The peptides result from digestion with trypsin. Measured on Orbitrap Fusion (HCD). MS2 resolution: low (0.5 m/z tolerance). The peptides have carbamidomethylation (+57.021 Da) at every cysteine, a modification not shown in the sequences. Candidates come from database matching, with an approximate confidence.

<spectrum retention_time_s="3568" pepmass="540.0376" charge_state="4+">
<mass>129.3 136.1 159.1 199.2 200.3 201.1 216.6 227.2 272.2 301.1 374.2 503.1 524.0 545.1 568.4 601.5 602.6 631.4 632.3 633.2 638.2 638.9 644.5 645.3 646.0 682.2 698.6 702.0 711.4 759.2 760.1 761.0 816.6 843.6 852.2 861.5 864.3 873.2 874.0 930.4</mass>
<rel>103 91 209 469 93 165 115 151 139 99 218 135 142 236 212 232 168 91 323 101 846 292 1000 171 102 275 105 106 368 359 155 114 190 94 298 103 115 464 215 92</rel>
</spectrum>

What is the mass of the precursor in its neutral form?
2156.121 Da, which is the difference m/z − 1.00728 multiplied by 4.

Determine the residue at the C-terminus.
That is arginine (R).

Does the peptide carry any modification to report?
None to report.

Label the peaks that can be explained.
159.1 -> W immonium | 199.2 -> a2 | 227.2 -> b2 | 374.2 -> y6^2 | 545.1 -> y9^2 | 601.5 -> y15^3 or y5-17 | 638.2 -> y11^2 | 644.5 -> y16^3 | 682.2 -> y17^3 | 702.0 -> y12^2 | 759.2 -> y13^2 | 852.2 -> y14^2

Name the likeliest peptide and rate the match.
IIEVWNKADLLDEGERTR (very high)

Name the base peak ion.
Assignment for m/z 644.5: y16^3, i.e. the last 16 residues (EVWNKADLLDEGERTR), charge 3+.

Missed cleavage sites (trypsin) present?
Missed cleavages: 2; C-terminal to K7 and R16.